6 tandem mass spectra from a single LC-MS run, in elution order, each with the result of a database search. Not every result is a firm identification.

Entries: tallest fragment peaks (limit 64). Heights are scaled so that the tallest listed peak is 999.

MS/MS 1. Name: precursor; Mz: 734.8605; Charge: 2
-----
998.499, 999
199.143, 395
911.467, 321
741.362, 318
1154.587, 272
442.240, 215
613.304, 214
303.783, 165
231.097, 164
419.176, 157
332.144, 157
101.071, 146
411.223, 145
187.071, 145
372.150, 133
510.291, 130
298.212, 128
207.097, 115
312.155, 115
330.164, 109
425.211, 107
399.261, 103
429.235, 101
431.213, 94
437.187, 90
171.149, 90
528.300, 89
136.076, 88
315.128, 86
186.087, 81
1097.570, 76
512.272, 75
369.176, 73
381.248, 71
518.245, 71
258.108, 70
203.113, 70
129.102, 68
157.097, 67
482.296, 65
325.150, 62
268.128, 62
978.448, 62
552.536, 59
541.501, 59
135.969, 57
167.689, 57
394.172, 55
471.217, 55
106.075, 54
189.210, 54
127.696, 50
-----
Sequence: GEQGVSGIQGNP[Oxidation]GPR, probability 65%
Matched peaks: 998.499 y10, 911.467 y9, 741.362 y7, 1154.587 y12, 442.240 y4, 613.304 y6, 101.071 immonium Q, 187.071 b2, 372.150 b4, 425.211 y4-NH3, 315.128 b3, 186.087 QG internal, 1097.570 y11, 258.108 EQ internal, 129.102 GV-CO internal, 157.097 GV internal, 268.128 P[Oxidation]GP internal, 471.217 b5

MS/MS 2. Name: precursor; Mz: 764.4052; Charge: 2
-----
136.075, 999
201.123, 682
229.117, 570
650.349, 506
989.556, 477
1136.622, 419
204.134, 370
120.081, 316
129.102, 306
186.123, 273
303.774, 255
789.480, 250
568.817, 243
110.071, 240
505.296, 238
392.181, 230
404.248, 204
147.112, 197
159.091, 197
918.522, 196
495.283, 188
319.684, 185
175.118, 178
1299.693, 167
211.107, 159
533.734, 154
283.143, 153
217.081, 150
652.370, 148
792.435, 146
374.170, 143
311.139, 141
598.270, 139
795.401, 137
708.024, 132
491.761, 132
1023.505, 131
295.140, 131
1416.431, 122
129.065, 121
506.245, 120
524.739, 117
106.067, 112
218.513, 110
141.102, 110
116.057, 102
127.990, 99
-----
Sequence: EVYFAEK[Carbamidomethyl]VTSLGK, probability 75%
Matched peaks: 136.075 immonium Y, 201.123 a2, 229.117 b2, 650.349 y11 2+, 989.556 y9, 1136.622 y10, 204.134 y2, 120.081 immonium F, 129.102 y1-H2O, 186.123 y2-H2O, 789.480 y7, 568.817 y10 2+, 505.296 y5, 392.181 b3, 404.248 y4, 147.112 y1, 918.522 y8, 495.283 y9 2+, 1299.693 y11, 211.107 b2-H2O, 283.143 YF-CO internal, 374.170 b3-H2O, 311.139 YF internal, 1023.505 b8

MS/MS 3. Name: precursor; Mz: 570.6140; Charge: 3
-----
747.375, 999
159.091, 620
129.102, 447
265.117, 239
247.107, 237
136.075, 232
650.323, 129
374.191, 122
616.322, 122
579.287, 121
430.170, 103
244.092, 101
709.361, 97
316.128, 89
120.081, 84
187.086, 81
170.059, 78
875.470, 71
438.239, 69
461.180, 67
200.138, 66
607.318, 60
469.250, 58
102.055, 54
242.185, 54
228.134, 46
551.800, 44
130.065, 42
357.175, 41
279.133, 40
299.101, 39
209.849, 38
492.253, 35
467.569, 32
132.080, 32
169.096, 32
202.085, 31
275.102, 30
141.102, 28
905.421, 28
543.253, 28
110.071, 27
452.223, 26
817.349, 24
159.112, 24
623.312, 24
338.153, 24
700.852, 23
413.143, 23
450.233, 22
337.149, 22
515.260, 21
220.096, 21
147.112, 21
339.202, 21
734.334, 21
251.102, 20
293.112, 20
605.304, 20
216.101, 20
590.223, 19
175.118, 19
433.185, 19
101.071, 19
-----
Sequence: EYWENLKPASGRPY, probability 99%
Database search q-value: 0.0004
Matched peaks: 747.375 y7, 159.091 immonium W, 265.117 a2, 136.075 immonium Y, 650.323 y6, 374.191 y7 2+, 616.322 y11 2+, 579.287 y5, 430.170 WEN internal, 244.092 EN internal, 709.361 y12 2+, 316.128 WE internal, 875.470 y8, 438.239 y8 2+, 461.180 b3-H2O, 200.138 NL-CO internal, 607.318 y11-H2O 2+, 469.250 PASGR internal, 102.055 a1, 242.185 LK internal, 228.134 NL internal, 551.800 y10 2+, 357.175 ENL internal, 279.133 y2, 492.253 y4, 169.096 PA internal, 275.102 b2-H2O, 141.102 PA-CO internal, 543.253 WENL internal, 817.349 b6-H2O, 700.852 y12-NH3 2+, 293.112 b2, 590.223 b4-H2O

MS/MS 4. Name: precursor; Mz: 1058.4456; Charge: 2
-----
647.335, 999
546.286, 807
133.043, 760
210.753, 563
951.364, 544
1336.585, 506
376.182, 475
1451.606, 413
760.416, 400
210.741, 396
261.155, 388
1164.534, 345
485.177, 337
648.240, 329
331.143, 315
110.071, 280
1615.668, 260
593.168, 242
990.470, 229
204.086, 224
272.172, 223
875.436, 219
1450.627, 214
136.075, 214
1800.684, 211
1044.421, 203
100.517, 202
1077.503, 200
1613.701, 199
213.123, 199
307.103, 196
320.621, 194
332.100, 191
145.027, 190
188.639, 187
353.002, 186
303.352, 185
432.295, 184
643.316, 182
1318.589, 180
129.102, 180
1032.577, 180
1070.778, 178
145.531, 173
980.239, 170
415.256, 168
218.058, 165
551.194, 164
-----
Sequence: GLC[Carbamidomethyl]GNYDGDSSN[Deamidated]DLTGLDNK, probability 98%
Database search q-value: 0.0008
Matched peaks: 647.335 y6, 546.286 y5, 133.043 immonium C(cam), 1336.585 y13, 376.182 y3, 1451.606 y14, 760.416 y7, 261.155 y2, 1164.534 y11, 485.177 b5-NH3, 648.240 b6-NH3, 331.143 b3, 990.470 y9, 875.436 y8, 136.075 immonium Y, 1077.503 y10, 332.100 C[Carbamidomethyl]GN internal, 129.102 y1-H2O, 218.058 C[Carbamidomethyl]G internal

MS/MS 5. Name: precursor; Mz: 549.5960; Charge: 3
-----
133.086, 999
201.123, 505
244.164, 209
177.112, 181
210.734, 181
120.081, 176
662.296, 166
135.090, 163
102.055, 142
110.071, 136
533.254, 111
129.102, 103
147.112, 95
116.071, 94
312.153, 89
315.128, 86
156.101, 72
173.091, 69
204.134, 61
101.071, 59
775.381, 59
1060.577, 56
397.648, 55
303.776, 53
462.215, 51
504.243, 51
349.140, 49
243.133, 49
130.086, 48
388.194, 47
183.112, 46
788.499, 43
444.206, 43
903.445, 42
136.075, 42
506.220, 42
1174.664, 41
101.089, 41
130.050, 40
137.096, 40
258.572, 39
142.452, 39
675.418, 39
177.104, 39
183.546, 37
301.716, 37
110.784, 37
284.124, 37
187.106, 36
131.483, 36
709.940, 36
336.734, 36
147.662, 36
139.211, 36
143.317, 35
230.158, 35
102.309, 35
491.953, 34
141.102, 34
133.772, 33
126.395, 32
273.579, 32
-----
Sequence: TALEEAEGALEAEEGK, probability 99%
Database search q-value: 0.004
Matched peaks: 662.296 y6, 102.055 immonium E, 533.254 y5, 129.102 y1-H2O, 147.112 y1, 173.091 b2, 204.134 y2, 775.381 y7, 462.215 y4, 130.086 y1-NH3, 388.194 y7 2+, 444.206 y4-H2O, 903.445 y9, 187.106 y2-NH3

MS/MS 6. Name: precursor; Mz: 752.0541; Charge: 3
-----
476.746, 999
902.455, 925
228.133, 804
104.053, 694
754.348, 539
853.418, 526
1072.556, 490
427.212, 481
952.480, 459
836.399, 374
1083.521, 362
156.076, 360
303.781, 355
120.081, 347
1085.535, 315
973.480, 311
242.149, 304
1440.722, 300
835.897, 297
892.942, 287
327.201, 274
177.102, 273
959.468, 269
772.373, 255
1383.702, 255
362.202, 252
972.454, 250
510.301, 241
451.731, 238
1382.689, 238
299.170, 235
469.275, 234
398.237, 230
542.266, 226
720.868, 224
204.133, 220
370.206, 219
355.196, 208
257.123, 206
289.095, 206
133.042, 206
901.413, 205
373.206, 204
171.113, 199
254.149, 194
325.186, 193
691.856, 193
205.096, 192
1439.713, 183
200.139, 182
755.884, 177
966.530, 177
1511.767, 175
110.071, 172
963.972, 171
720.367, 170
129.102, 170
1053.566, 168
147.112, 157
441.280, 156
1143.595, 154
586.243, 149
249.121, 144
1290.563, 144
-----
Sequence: HVEGSPFVVMVVAPESSNAIGK, probability 90%
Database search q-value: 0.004
Matched peaks: 476.746 b9 2+, 902.455 y9, 104.053 immonium M, 754.348 b7, 853.418 b8, 1072.556 y11, 427.212 b8 2+, 952.480 b9, 1083.521 b10, 120.081 immonium F, 973.480 y10, 242.149 AIG internal, 451.731 y9 2+, 299.170 NAI internal, 542.266 b10 2+, 204.133 y2, 110.071 immonium H, 129.102 y1-H2O, 147.112 y1, 586.243 PESSNA internal

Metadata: The sample comes from Actinia fragacea. Conditions of this sample: extract: SDT buffer protein extract, trypsin digest. The peptides come from proteins digested with trypsin. The instrument in this experiment was Q Exactive HF; ions were fragmented by HCD.